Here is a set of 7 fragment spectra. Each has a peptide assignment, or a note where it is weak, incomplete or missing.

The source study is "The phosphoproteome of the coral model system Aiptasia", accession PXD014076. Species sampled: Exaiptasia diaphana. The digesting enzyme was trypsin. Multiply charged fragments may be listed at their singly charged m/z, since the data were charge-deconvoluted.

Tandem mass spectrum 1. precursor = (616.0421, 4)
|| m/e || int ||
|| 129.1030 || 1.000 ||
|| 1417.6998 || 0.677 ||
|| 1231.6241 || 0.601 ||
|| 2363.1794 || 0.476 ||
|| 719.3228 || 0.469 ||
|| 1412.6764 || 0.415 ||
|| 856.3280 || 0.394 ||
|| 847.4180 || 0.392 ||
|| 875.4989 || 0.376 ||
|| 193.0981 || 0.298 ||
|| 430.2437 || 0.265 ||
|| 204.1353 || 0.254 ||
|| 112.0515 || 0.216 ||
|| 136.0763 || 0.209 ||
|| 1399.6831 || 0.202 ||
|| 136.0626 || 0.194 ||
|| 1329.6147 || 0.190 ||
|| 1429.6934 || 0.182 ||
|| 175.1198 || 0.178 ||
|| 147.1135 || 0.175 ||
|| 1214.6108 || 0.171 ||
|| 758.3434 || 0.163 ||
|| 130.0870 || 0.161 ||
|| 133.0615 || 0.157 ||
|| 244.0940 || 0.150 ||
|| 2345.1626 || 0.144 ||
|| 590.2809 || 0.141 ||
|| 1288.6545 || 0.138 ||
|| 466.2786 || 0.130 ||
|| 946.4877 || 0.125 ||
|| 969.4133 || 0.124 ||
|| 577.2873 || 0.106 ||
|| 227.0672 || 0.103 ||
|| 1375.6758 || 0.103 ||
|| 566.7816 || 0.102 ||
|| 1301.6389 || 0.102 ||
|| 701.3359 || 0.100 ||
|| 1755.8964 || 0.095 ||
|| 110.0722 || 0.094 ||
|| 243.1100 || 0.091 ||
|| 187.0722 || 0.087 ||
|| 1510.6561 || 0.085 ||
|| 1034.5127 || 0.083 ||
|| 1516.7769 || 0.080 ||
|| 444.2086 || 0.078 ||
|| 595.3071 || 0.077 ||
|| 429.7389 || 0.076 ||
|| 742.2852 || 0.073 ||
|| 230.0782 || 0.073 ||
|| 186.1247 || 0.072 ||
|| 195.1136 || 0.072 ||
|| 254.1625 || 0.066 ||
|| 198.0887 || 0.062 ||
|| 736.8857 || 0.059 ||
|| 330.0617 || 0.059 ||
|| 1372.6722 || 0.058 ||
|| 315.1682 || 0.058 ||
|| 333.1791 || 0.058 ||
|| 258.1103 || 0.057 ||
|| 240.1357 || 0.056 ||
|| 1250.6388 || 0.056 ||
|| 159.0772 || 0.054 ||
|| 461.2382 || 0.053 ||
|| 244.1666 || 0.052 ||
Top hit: RPRPRPDS(ph)ATN(deam)GEVKEEQEGK
Conf.: fairly confident
Peak annotations: y1 (147.1135); y2 (204.1353); y3 (333.1791); y4 (461.2382); y5 (590.2809); y6 (719.3228); y7 (847.4180); y8 (946.4877); y10²⁺ (566.7816); b2 (254.1625); b7 (875.4989); b11 (1329.6147); b13²⁺ (758.3434); y1-H2O (129.1030); y1-NH3 (130.0870); y2-H2O (186.1247); y3-H2O (315.1682); y4-NH3 (444.2086); y13-H2O²⁺ (701.3359); y17-NH3²⁺ (969.4133); b7-NH3²⁺ (429.7389); b11-H3PO4 (1231.6241); b12-H3PO4 (1288.6545); b13-H3PO4 (1417.6998); b14-H3PO4 (1516.7769); internal-GE-CO (159.0772); internal-GE (187.0722); internal-EQ (258.1103)

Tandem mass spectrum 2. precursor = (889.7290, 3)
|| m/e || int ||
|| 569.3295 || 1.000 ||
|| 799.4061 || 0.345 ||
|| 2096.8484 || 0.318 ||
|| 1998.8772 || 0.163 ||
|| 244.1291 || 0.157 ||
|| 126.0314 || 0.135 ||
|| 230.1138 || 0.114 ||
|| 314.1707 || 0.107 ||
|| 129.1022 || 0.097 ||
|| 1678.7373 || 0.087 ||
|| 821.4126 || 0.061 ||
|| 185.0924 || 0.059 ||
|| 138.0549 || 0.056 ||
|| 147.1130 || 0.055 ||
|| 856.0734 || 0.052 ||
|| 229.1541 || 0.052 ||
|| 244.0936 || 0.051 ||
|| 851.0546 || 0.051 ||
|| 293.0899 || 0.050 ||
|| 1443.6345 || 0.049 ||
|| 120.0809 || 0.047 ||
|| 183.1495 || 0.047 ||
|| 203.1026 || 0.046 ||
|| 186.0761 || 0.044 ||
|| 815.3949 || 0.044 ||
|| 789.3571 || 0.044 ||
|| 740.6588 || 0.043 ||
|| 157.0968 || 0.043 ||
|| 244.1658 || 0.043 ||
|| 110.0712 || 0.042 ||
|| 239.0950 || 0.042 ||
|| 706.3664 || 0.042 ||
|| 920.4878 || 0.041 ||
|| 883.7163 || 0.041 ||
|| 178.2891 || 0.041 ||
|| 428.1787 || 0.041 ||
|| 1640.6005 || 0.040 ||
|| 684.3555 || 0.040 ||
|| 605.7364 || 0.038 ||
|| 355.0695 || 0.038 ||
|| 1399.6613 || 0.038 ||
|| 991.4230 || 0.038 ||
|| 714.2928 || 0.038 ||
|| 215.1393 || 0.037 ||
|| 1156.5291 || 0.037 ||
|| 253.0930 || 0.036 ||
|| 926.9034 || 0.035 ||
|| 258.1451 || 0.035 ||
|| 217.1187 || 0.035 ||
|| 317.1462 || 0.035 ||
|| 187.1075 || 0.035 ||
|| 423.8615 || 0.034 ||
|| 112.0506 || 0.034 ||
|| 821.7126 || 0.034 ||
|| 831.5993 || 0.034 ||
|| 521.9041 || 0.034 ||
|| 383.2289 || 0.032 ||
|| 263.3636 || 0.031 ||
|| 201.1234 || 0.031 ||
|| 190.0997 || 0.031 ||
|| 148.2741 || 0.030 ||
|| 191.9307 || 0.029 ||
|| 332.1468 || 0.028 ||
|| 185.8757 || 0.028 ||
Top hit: SPDQQS(ph)SDESIASSFVVHDPPVEK selected as M+2
Conf.: doubtful
Runners-up: SPDQQSSDES(ph)IASSFVVHDPPVEK selected as M+2 (doubtful); SPDQQSS(ph)DESIASSFVVHDPPVEK selected as M+2 (doubtful); SPDQQSSDESIASS(ph)FVVHDPPVEK selected as M+2 (doubtful)
Peak annotations for the leading candidate: y1 (147.1130); y5 (569.3295); y6 (684.3555); y7 (821.4126); y8 (920.4878); y13²⁺ (706.3664); y21³⁺ (789.3571); b2 (185.0924); b4 (428.1787); b18²⁺ (991.4230); b19 (2096.8484); y1-H2O (129.1022); y2-H2O (258.1451); b19-H3PO4 (1998.8772); a2 (157.0968); internal-SI (201.1234); internal-DQ (244.0936); internal-HD (253.0930); Imm-H (110.0712); Imm-F (120.0809)

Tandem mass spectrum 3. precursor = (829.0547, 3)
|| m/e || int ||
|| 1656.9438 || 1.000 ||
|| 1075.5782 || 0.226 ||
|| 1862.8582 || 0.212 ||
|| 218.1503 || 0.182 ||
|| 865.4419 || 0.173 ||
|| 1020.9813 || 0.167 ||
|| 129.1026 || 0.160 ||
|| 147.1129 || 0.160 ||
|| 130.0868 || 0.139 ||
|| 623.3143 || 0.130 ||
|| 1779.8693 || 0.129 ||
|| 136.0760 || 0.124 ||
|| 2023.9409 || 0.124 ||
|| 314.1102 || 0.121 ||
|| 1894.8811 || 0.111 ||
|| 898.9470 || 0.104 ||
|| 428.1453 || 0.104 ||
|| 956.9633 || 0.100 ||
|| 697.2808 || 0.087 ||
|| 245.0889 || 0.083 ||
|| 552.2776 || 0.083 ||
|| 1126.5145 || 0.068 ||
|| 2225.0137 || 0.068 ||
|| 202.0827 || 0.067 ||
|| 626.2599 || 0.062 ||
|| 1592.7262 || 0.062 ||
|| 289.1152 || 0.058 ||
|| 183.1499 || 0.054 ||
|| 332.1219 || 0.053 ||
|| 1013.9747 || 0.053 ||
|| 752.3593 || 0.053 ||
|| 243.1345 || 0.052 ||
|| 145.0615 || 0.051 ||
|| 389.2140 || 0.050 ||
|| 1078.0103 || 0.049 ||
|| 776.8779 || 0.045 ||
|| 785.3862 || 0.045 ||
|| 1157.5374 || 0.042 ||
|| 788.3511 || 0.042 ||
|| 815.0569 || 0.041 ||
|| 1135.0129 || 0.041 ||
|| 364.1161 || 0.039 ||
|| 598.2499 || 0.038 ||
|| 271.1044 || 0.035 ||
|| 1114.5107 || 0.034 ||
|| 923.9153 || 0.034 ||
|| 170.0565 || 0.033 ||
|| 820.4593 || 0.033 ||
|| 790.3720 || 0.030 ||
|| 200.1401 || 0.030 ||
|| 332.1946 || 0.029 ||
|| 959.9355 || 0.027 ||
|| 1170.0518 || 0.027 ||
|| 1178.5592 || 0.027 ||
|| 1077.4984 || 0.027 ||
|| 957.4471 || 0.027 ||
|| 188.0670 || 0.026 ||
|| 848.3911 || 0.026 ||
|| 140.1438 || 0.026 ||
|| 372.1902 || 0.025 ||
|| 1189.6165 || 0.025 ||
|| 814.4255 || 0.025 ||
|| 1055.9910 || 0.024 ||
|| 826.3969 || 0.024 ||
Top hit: SGGSLEDQ(deam)VIQT(ph)NPILEAYGNAK
Conf.: doubtful
Runners-up: SGGSLEDQVIQ(deam)T(ph)NPILEAYGNAK (doubtful); SGGSLEDQVIQT(ph)N(deam)PILEAYGNAK (doubtful)
Peak annotations for the leading candidate: y1 (147.1129); y2 (218.1503); y3 (332.1946); y4 (389.2140); y5 (552.2776); y6 (623.3143); y7 (752.3593); y8 (865.4419); y10 (1075.5782); y11 (1189.6165); b2 (145.0615); b3 (202.0827); b4 (289.1152); b17 (1862.8582); y1-H2O (129.1026); y1-NH3 (130.0868); y2-H2O (200.1401); y4-NH3 (372.1902); b4-H2O (271.1044); Imm-Y (136.0760)

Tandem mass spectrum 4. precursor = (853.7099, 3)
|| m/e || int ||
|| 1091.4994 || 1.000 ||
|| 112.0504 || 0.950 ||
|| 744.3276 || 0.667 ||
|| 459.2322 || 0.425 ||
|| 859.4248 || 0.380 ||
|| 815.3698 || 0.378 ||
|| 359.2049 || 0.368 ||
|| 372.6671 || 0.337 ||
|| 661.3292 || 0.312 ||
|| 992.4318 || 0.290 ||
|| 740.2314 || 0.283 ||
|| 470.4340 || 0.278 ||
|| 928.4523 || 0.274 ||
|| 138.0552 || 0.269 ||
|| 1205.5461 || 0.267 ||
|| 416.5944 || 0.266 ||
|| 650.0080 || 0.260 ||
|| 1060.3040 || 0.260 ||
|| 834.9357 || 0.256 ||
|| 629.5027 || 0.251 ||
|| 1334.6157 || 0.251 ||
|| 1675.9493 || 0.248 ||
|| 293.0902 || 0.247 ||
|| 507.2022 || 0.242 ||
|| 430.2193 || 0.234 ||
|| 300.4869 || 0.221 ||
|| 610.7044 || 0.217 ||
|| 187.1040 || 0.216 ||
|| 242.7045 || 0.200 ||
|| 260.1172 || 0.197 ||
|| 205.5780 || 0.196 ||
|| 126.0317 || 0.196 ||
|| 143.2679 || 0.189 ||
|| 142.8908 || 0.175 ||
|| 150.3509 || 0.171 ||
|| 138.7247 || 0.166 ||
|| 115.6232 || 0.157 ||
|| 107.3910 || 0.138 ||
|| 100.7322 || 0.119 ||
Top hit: TVFHFNDMVNQAQS(ph)PTNTSPSR selected as M+1
Conf.: fairly confident
Peak annotations: y3 (359.2049); y6 (661.3292); y8 (859.4248); y8²⁺ (430.2193); b8 (992.4318); b9 (1091.4994); b10 (1205.5461); y9-H3PO4 (928.4523)

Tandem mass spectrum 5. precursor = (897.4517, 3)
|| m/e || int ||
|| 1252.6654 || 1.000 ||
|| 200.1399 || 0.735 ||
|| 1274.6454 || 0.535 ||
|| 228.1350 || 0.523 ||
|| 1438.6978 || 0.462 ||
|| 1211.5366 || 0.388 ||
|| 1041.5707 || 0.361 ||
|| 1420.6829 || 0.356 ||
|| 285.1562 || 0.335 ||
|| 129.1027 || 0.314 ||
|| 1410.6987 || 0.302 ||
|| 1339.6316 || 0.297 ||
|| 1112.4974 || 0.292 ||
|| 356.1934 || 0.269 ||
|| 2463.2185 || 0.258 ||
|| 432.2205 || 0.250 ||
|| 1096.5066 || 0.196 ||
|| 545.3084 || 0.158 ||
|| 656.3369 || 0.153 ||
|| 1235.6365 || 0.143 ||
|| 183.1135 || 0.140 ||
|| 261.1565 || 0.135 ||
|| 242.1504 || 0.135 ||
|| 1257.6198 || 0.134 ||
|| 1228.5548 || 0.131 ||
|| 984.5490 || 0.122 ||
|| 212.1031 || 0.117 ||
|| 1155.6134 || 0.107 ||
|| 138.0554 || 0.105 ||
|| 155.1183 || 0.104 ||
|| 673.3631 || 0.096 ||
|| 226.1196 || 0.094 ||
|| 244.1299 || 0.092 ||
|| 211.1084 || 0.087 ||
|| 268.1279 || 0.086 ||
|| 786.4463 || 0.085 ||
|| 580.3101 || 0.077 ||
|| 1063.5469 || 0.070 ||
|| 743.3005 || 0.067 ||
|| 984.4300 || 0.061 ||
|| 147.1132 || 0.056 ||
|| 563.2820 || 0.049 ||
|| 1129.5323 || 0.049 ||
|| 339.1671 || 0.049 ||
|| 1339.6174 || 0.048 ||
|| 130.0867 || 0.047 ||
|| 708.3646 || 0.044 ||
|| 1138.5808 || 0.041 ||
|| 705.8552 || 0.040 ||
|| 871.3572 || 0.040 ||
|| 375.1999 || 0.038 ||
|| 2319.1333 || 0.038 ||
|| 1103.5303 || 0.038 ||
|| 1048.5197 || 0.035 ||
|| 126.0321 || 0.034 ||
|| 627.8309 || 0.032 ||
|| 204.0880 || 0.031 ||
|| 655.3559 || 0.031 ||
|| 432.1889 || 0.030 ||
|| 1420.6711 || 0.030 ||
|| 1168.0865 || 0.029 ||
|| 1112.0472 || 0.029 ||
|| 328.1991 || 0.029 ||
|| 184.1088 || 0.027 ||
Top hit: NLGALQFTNDDKVPNGPTLQIGNNK with a sodium ion in place of a proton (+21.982 Da); the site is not settled
Conf.: fairly confident
Peak annotations: y1 (147.1132); y2 (261.1565); y3 (375.1999); y4 (432.2205); y5 (545.3084); y6 (673.3631); y7 (786.4463); y9 (984.5490); y10 (1041.5707); y11 (1155.6134); y12 (1252.6654); y21²⁺ (1168.0865); y23 (2463.2185); b2 (228.1350); b3 (285.1562); b4 (356.1934); b10 (1096.5066); b11 (1211.5366); b12 (1339.6316); b13 (1438.6978); y1-H2O (129.1027); y1-NH3 (130.0867); y2-NH3 (244.1299); y6-NH3 (656.3369); y11-NH3 (1138.5808); y12-NH3 (1235.6365); b2-NH3 (211.1084); b3-NH3 (268.1279); b4-NH3 (339.1671); b6-NH3 (580.3101); b13-H2O (1420.6829); a2 (200.1399); a4 (328.1991); a13 (1410.6987); internal-PN-CO (184.1088); internal-PN (212.1031); internal-LQ (242.1504)

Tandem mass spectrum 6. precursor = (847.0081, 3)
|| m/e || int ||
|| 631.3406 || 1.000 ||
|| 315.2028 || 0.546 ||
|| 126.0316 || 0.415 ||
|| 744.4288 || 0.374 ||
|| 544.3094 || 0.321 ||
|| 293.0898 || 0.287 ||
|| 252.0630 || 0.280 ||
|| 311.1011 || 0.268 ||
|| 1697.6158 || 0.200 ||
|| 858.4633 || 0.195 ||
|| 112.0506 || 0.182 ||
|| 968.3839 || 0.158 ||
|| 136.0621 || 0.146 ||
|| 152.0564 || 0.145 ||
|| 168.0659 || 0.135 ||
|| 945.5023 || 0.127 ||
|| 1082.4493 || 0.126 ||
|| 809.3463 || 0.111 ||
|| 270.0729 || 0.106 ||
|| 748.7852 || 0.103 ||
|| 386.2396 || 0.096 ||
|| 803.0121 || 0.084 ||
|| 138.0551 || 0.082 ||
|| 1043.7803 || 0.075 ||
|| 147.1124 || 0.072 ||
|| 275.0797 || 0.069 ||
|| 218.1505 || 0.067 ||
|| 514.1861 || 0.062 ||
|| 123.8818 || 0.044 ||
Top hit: S(ph)VIHDN(deam)GDENDSDDSNISGTAPAK
Conf.: leaning
Runners-up: S(ph)VIHDNGDEN(deam)DSDDSNISGTAPAK (doubtful)
Peak annotations for the leading candidate: y1 (147.1124); y2 (218.1505); y3 (315.2028); y4 (386.2396); y6 (544.3094); y7 (631.3406); y8 (744.4288); y9 (858.4633); y10 (945.5023); b16-H3PO4 (1697.6158)

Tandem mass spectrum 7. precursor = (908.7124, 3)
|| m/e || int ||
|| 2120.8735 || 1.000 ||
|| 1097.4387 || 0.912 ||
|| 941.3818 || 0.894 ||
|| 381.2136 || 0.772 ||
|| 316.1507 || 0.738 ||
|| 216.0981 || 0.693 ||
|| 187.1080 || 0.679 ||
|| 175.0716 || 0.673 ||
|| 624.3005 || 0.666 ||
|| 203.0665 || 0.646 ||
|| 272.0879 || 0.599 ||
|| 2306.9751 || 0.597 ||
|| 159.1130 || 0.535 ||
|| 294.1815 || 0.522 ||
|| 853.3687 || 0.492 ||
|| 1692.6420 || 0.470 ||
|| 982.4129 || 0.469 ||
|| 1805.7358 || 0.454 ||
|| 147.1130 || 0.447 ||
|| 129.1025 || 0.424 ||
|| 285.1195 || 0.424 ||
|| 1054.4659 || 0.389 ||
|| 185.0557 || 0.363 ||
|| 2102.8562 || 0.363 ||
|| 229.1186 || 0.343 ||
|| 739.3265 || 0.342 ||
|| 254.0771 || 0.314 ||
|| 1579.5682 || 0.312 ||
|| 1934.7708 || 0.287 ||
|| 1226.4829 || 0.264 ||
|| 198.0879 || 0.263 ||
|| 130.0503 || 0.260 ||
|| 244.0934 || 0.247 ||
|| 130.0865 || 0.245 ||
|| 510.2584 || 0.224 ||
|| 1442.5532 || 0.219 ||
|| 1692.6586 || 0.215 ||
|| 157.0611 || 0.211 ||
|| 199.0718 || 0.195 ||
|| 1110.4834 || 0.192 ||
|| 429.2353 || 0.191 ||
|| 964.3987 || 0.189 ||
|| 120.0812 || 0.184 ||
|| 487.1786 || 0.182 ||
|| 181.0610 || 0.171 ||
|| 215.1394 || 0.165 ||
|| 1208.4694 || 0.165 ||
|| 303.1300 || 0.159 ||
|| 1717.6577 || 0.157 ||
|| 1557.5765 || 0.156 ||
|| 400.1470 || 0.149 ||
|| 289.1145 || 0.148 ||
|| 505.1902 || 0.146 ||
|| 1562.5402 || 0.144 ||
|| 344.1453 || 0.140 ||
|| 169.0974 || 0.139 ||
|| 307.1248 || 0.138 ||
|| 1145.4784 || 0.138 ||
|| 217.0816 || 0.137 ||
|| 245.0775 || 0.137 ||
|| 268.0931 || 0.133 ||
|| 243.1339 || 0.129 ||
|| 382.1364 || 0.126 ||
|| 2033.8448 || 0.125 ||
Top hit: DSSQSVSVEIIDDTEDENDNESFK and a sodium ion in place of a proton (+21.982 Da), position not fixed by the fragments
Conf.: fairly confident
Peak annotations: y1 (147.1130); y2 (294.1815); y3 (381.2136); y4 (510.2584); y5 (624.3005); y6 (739.3265); y7 (853.3687); y8 (982.4129); y9 (1097.4387); y10 (1226.4829); y13 (1579.5682); y14 (1692.6420); y15 (1805.7358); y16 (1934.7708); y17 (2033.8448); y18 (2120.8735); y19²⁺ (1110.4834); y20 (2306.9751); b2 (203.0665); b5 (505.1902); y1-H2O (129.1025); y1-NH3 (130.0865); y8-H2O (964.3987); y10-H2O (1208.4694); y13-NH3 (1562.5402); y18-H2O (2102.8562); y20-NH3²⁺ (1145.4784); b2-H2O (185.0557); b3-H2O (272.0879); b4-H2O (400.1470); b5-H2O (487.1786); a2 (175.0716); internal-SV-CO (159.1130); internal-SV-H2O (169.0974); internal-SV (187.1080); internal-SQ-H2O (198.0879); internal-ES-H2O (199.0718); internal-EI-CO (215.1394); internal-SQ (216.0981); internal-ES (217.0816); internal-VE (229.1186); internal-EI (243.1339); internal-EN (244.0934); internal-ED (245.0775); internal-SSQ-H2O (285.1195); internal-SSQ (303.1300); internal-SVE (316.1507); internal-SVEI (429.2353); Imm-F (120.0812)